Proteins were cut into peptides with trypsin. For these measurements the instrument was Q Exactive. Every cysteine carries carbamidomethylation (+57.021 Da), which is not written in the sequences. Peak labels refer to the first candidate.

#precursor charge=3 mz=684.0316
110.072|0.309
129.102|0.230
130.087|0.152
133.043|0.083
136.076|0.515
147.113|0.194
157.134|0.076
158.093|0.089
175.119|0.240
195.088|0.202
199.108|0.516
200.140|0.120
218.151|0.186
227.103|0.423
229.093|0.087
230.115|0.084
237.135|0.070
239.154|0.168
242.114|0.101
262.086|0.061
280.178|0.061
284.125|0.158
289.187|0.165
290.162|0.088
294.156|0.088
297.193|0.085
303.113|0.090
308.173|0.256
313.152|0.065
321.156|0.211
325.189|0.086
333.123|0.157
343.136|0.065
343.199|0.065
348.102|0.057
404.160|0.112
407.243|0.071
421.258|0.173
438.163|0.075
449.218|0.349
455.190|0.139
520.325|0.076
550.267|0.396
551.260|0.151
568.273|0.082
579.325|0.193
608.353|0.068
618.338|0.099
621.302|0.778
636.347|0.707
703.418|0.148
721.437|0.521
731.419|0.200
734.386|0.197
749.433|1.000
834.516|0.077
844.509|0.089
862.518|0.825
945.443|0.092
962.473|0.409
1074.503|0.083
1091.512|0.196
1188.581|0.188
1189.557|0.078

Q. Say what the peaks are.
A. 147.113 [y1 +K]; 218.151 [y2 +A]; 289.187 [y3 +A]; 449.218 [y4 +C]; 550.267 [y5 +T]; 621.302 [y6 +A]; 734.386 [y7 +L]; 962.473 [y10 +GGN]; 1091.512 [y11 +E]; 1188.581 [y12 +P]; 230.115 [b3 +AGT]; 343.199 [b4 +I]; 579.325 [b6 +VH]; 290.162 [b6++]; 636.347 [b7 +G]; 749.433 [b8 +I]; 862.518 [b9 +I]; 129.102 [y1-H2O]; 130.087 [y1-NH3]; 200.140 [y2-H2O]; 945.443 [y10-NH3]; 1074.503 [y11-NH3]; 325.189 [b4-H2O]; 618.338 [b7-H2O]; 731.419 [b8-H2O]; 844.509 [b9-H2O]; 608.353 [a7]; 721.437 [a8]; 834.516 [a9]; 195.088 [internal HG]; 199.108 [internal PE-CO]; 227.103 [internal PE]; 229.093 [internal GGN]; 237.135 [internal VH]; 262.086 [internal TC]; 284.125 [internal PEG]; 294.156 [internal VHG]; 303.113 [internal CAA]; 308.173 [internal HGI]; 333.123 [internal ATC]; 404.160 [internal ATCA]; 407.243 [internal IVHG]; 421.258 [internal HGII]; 455.190 [internal PEGGN]; 568.273 [internal PEGGNL]; 110.072 [imm. H]; 133.043 [imm. C(cam)]

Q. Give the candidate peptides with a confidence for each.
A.
1. AGTIVHGIIPEGGNLATCAAK, almost certain, 99%

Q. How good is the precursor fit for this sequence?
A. Compared with the calculated m/z (684.0298), the error amounts to +2.6 ppm.

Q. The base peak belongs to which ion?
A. m/z 749.433 = b8; the first 8 residues (AGTIVHGI), charge 1+.